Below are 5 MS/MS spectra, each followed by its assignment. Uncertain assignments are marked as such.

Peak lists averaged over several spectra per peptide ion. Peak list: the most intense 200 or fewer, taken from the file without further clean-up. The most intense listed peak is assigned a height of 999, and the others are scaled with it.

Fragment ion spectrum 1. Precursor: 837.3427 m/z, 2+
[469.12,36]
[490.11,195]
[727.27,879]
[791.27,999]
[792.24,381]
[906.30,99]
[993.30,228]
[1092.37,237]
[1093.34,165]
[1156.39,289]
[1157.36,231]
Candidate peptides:
1. SSEDVYSDPGSPMM(+15.99)R - about even
2. SSEDVYSDPGSPM(+15.99)MR - about even
Peak labels for the first candidate:
490.11  a5
791.27  y7
792.24  y7 iso1
906.30  y8
993.30  y9
1156.39  y10
1157.36  y10 iso1

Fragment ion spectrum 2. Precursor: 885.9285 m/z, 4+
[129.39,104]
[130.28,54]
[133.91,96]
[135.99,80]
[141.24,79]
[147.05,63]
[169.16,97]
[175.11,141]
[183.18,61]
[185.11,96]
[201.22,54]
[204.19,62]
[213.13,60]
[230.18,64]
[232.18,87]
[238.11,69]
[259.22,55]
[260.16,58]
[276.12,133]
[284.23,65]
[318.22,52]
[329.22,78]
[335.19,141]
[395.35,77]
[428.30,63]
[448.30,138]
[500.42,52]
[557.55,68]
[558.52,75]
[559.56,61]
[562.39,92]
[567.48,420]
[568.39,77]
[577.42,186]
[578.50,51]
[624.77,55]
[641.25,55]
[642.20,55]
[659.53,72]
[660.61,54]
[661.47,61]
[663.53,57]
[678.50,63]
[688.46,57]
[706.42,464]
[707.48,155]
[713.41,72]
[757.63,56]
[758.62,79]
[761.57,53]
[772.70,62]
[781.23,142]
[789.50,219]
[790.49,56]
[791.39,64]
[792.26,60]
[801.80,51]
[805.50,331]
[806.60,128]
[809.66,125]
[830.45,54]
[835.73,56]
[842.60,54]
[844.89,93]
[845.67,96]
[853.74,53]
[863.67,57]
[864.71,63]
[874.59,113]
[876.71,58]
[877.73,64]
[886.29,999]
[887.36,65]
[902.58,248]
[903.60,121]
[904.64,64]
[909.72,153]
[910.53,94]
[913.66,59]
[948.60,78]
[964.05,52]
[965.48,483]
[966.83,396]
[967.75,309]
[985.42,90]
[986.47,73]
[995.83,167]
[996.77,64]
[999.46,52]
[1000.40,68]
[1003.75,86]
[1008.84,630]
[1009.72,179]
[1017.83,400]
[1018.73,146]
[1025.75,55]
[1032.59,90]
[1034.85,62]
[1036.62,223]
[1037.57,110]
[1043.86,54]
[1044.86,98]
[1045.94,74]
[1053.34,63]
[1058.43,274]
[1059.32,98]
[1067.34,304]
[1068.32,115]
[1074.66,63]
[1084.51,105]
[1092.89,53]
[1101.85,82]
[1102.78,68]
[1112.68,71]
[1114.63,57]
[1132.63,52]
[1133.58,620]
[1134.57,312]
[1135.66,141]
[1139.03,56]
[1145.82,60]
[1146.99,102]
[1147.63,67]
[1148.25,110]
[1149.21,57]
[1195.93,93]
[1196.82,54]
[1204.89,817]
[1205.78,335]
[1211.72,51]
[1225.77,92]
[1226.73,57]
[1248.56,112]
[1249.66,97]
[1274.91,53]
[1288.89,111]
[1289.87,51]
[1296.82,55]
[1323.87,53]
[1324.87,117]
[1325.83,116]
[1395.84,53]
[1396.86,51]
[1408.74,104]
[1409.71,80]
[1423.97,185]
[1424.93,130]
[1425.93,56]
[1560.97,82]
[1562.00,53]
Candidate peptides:
1. RFEEVQLPLLVVHGAEDTVC(+57.02)DPAC(+57.02)VEELC(+57.02)R - almost certain
Modifications: carbamidomethylation on C20, carbamidomethylation on C24 and carbamidomethylation on C29 | Intensity explained: 53% | Bond coverage: 25 of 29
Peak labels:
175.11  y1
318.22  y2-NH3
335.19  y2
395.35  b6++
448.30  y3
500.42  b8++
562.39  b4
567.48  y9++
577.42  y4
578.50  y4 iso1
661.47  b5
688.46  y5-H2O
706.42  y5
707.48  y5 iso1
781.23  b13++
789.50  b6
790.49  b6 iso1
805.50  y6
806.60  y6 iso1
809.66  b14++
902.58  b7
903.60  b7 iso1
909.72  b16++
965.48  y7
966.83  b17++
1008.84  b18-H2O++
1017.83  b18++
1036.62  y8
1037.57  y8 iso1
1058.43  b19-H2O++
1067.34  b19++
1112.68  b9
1133.58  y9
1134.57  y9 iso1
1195.93  b21-H2O++
1204.89  b21++
1225.77  b10
1226.73  b10 iso1
1248.56  y10
1249.66  y10 iso1
1288.89  b23++
1296.82  a11
1324.87  b11
1325.83  b11 iso1
1408.74  y11
1409.71  y11 iso1
1423.97  b12
1424.93  b12 iso1
1560.97  b13
1562.00  b13 iso1

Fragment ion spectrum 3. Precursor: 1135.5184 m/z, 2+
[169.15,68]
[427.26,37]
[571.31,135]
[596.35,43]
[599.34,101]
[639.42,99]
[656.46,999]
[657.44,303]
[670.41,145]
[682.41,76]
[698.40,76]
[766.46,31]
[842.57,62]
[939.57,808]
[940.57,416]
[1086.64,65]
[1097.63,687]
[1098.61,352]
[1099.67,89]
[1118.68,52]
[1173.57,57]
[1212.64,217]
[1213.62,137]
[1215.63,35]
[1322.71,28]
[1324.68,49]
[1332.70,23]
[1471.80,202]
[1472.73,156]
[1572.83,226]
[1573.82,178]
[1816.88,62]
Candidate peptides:
1. VPEEGWTMQDGTPWPGNNVR - highly likely
Modifications: none | Intensity explained: 87% | Bond coverage: 7 of 19
Peak labels:
169.15  a2
427.26  a4
639.42  y6-NH3
656.46  y6
657.44  y6 iso1
670.41  a6
698.40  b6
842.57  y7
939.57  y8
940.57  y8 iso1
1097.63  y10
1098.61  y10 iso1
1173.57  b10
1212.64  y11
1213.62  y11 iso1
1322.71  y12-H2O
1471.80  y13
1472.73  y13 iso1
1572.83  y14
1573.82  y14 iso1

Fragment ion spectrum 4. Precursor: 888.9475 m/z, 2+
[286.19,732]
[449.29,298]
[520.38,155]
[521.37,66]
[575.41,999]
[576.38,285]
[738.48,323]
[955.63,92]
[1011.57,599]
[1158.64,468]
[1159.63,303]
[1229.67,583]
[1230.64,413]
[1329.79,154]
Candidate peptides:
1. SVVYVAFGSEYPMTVK - highly likely
Modifications: none | Intensity explained: 94% | Bond coverage: 7 of 15
Peak labels:
286.19  b3
449.29  b4
520.38  a5
575.41  y5
576.38  y5 iso1
738.48  y6
1011.57  y9
1158.64  y10
1159.63  y10 iso1
1229.67  y11
1230.64  y11 iso1

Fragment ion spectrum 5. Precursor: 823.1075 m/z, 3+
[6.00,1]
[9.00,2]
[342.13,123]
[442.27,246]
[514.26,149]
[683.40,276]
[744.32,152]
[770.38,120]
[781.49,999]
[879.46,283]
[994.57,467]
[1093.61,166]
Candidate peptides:
1. VASEFPLTLTDEAVDVPAVAVPAR - highly likely
Modifications: none | Intensity explained: 57% | Bond coverage: 6 of 23
Peak labels:
342.13  y7++
442.27  y4
683.40  y7
744.32  b7
879.46  y9
994.57  y10
1093.61  y11

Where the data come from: Material from Zea mays was analysed. Precursor fragmentation: HCD. Fragment masses are of low resolution, good to about 0.5 m/z.